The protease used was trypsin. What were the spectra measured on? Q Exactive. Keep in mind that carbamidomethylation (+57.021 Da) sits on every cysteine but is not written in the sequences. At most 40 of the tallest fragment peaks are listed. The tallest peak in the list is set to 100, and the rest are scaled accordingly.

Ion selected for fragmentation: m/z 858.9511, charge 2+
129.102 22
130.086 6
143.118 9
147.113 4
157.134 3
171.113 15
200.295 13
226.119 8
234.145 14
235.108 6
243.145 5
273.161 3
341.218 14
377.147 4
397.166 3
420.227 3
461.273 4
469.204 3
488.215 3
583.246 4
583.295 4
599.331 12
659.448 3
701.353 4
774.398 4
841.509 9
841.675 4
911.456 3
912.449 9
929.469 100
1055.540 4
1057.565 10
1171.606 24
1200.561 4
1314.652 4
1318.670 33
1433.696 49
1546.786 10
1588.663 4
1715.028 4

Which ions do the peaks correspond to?
y1 +K = 147.113, y2 +S = 234.145, y4 +NL = 461.273, y8 = 929.469, y9 +K = 1057.565, y10 +N = 1171.606, y11 +F = 1318.670, y12 +N[Deamidated] = 1433.696, y13 +I = 1546.786, b2 +VA = 171.113, y1-18 = 129.102, y1-17 = 130.086, y6-17 = 701.353, y8-18 = 911.456, y8-17 = 912.449, a2 = 143.118, internal NK = 243.145, internal N[Deamidated]FN = 377.147, internal PNQE = 469.204, internal PNQEN = 583.246

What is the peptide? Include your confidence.
VAIN[Deamidated]FNKPNQENLSK
P(correct): 99%

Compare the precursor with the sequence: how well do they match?
Calc. m/z 858.9494, error +2.0 ppm.

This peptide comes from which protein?
Carbamate kinase (yqeA, A0A0B7GV03, Treponema phagedenis), residues 236 to 250.

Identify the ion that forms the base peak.
The ion at m/z 929.469 is y8, corresponding to the last 8 residues (PNQENLSK), charge 1+.

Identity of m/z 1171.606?
Peak m/z 1171.606 -> y10: the last 10 residues (NKPNQENLSK), charge 1+.